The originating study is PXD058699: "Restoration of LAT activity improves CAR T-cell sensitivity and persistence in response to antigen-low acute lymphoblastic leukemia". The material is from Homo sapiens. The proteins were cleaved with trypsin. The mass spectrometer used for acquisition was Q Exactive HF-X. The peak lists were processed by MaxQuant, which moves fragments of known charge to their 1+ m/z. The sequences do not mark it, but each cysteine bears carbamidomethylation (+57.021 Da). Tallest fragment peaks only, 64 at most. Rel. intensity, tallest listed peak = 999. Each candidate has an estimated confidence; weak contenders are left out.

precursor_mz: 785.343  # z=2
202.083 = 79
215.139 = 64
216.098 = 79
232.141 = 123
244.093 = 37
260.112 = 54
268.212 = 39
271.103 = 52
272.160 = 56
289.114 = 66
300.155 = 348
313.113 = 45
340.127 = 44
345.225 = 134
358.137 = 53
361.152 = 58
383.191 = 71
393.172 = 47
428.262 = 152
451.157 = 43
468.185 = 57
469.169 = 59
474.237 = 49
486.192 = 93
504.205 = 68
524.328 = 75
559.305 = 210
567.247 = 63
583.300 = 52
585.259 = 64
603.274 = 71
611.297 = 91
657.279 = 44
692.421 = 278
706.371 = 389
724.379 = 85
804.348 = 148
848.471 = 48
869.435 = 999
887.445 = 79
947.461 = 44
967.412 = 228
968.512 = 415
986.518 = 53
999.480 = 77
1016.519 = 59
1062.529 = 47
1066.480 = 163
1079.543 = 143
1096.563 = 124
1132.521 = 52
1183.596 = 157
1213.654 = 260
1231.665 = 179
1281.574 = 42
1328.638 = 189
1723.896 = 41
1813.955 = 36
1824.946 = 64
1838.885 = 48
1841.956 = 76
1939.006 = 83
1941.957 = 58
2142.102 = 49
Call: SGGSSQVYFMT[Phospho]LGR (secure, 99%)
Modified residues: phosphorylation on T11 | Elemental formula: C64H101N18O24PS | Theoretical neutral mass: 1568.6694 Da | Share of listed intensity explained: 54% | Backbone bonds with an ion: 8 of 13 | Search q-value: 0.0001 | Protein: Mitogen-activated protein kinase kinase kinase kinase 4 (MAP4K4, O95819) | Residues: 1220-1233 | Measured neutral mass: 1568.671 Da
Assigned peaks: 869.435: y7-H3PO4; 968.512: y8-H3PO4; 706.371: y6-H3PO4; 967.412: y7; 559.305: y5-H3PO4; 1066.480: y8; 1183.596: y10-H3PO4; 428.262: y4-H3PO4; 804.348: y6; 345.225: y3; 1096.563: y9-H3PO4; 232.141: y2; 486.192: b6-H2O; 202.083: b3; 216.098: SQ internal; 603.274: b7; 504.205: b6; 289.114: b4; 585.259: b7-H2O; 358.137: b5-H2O; 271.103: b4-H2O; 657.279: y5; 1281.574: y10